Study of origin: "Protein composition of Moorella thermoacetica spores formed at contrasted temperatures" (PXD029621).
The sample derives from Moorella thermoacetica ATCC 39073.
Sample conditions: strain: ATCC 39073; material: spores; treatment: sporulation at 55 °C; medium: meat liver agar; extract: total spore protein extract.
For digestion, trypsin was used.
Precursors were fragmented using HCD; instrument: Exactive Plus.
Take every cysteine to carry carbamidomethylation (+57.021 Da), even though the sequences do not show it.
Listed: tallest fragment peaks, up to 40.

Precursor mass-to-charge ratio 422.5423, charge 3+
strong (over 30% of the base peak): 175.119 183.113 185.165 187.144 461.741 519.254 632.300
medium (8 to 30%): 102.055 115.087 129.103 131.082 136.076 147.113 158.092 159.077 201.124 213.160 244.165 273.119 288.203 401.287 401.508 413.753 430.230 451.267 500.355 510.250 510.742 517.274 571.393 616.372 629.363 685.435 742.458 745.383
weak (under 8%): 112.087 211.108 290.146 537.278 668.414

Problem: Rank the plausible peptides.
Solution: {"EVDGREEYIR": "99%"}

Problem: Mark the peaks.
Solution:
- 102.055: a1
- 112.087: immonium R-NH3
- 136.076: immonium Y
- 158.092: y1-NH3
- 175.119: y1
- 201.124: a2
- 211.108: b2-H2O
- 288.203: y2
- 451.267: y3
- 461.741: y7^2
- 510.250: y8-H2O^2
- 510.742: y8-NH3^2
- 519.254: y8^2
Apparently also in the isolation window: TGNAVILR [z=2] - b2 159.077, b3 273.119, y3 401.287, y4 500.355, y5 571.393, y6 685.435, y7 742.458